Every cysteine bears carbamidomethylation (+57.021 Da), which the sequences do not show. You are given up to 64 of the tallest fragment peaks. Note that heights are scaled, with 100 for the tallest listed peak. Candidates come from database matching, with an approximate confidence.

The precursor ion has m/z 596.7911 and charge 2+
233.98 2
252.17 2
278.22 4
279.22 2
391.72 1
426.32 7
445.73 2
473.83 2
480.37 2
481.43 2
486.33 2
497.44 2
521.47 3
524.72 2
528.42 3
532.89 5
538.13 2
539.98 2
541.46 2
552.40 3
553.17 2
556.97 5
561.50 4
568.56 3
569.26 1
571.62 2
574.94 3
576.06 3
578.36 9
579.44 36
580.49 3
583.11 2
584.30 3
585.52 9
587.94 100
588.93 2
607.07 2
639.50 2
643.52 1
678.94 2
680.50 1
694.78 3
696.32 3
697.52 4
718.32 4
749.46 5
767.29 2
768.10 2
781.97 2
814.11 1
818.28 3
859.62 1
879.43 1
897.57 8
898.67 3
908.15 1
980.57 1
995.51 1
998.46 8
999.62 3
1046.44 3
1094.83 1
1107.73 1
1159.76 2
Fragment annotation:
y3 +LCK[Label:13C(6)] 426.32
y6 +GVD 697.52
y8 +EA 897.57
y9 +T 998.46
y10^2 +H 568.56
b8 767.29
b3-18 278.22
b8-18 749.46
prec-18^2 587.94
y8+i 898.67
y9+i 999.62
Candidate peptides:
1. GHTEAGVDLCK[Label:13C(6)] (almost certain)
Modified residues: a heavy SILAC label on K11
Mass error: +2.3 ppm
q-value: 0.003
Taxon: Saccharomyces cerevisiae
Order taken from the database: E4-A5, G6-D8, L9-K11

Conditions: Sample organism: Saccharomyces cerevisiae. Experimental condition: run type: fraction series; material: daughter cells; time: one synchronized cell cycle from virgin G1 cells; fraction: 8. Digestion enzyme: trypsin. Acquired on LTQ Orbitrap. Fragment tolerance: 0.5 m/z.